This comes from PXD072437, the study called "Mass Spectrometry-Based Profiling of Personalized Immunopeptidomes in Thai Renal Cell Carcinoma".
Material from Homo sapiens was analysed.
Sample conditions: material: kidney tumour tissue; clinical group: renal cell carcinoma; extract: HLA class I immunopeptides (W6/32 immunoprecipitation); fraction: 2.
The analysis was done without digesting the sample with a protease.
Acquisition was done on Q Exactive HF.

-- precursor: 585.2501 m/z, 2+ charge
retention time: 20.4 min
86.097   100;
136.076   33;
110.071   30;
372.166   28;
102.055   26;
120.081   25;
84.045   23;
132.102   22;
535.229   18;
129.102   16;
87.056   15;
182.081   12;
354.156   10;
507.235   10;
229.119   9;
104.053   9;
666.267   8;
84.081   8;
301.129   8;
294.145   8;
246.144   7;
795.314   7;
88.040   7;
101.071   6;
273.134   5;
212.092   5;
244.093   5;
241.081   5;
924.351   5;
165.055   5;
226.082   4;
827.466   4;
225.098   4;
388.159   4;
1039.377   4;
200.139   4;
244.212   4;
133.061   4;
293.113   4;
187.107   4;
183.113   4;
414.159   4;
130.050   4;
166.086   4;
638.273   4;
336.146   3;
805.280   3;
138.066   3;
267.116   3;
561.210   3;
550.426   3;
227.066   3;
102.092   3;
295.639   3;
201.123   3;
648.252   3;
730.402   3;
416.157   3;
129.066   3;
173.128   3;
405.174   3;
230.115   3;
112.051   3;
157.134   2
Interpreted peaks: 132.102 y1 | 246.144 y2 | 372.166 b3 | 535.229 b4 | 666.267 b5 | 795.314 b6 | 924.351 b7 | 229.119 y2-NH3 | 354.156 b3-H2O | 648.252 b5-H2O | 507.235 a4 | 638.273 a5 | 225.098 internal SH | 226.082 internal EN-H2O | 244.093 internal EN | 273.134 internal HY-CO | 301.129 internal HY | 388.159 internal SHY | 561.210 internal HYME | 84.045 immonium E-H2O | 86.097 immonium L/I | 87.056 immonium N | 102.055 immonium E | 104.053 immonium M | 110.071 immonium H | 120.081 immonium F | 136.076 immonium Y
Interpretation: FSHYMEENL
Chance of being right: 0.99
Elemental formula: C52H72N12O17S
Calculated monoisotopic mass: 1168.4859 Da
Precursor error: -0.2 ppm
Share of listed intensity explained: 72%
Backbone bonds with an ion: 6 of 8
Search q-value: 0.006
Organism: Homo sapiens
Precursor neutral mass: 1168.486 Da
Residues the ladder does not order: F1-H3